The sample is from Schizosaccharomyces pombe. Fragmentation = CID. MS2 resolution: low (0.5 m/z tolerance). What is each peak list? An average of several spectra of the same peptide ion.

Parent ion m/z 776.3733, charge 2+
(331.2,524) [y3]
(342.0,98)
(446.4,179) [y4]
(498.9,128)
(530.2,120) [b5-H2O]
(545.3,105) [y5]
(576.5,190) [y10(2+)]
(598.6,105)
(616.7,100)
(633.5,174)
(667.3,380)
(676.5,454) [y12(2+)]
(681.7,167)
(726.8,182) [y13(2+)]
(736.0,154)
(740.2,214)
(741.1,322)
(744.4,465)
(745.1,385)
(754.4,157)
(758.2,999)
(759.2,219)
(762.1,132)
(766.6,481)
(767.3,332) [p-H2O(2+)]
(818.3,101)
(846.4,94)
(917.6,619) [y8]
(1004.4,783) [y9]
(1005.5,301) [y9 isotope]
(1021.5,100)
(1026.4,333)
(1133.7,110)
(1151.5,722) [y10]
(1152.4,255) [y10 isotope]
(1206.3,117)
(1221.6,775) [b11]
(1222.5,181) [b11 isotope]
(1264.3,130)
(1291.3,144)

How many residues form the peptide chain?
Residues: 14.

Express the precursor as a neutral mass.
It comes to 1550.732 Da, via (m/z − 1.00728) × 2.

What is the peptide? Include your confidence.
VTSIM[Oxidation]SPQM[Oxidation]VDPSK [secure, 99%]